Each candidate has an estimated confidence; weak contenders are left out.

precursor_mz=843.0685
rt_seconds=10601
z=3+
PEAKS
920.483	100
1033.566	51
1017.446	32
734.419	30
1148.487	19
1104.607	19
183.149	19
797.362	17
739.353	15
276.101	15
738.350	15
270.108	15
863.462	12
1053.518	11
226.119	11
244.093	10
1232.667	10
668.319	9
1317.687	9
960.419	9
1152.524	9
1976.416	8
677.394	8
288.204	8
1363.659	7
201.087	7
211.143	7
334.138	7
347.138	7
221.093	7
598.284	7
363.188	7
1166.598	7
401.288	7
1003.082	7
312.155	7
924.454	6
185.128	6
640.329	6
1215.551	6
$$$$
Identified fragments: y2 = 288.204, y3 = 401.288, y5 = 677.394, y6 = 734.419, y7 = 863.462, y8 = 920.483, y9 = 1033.566, y10 = 1104.607, y11 = 1232.667, b6 = 668.319, b7 = 797.362, b8 = 960.419, b9 = 1017.446, b10 = 1148.487, int AI = 185.128, int YG = 221.093, int GEG = 244.093, int M[+15.9949]Q = 276.101, int EGF = 334.138, int M[+15.9949]QA = 347.138
Possible sequences:
  M[+15.9949]VHNGIEYGMM[+15.9949]QAIGEGFELLR, probability 85%
  other, probability 15%
Mods: oxidation on M1 and oxidation on M11; Monoisotopic mass: 2526.1705 Da; Mass error: +5.2 ppm; Organism: Chlorobaculum tepidum; Residues the ladder does not order: M1-I6, F18-E19, L21-R22

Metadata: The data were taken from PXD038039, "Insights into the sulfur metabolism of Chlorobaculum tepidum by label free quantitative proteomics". Species of origin: Chlorobaculum tepidum TLS. Conditions of this sample: material: whole cell lysate; time: 40 hours post incubation. Enzyme used for proteolysis: trypsin. MS2 fragmentation method: HCD.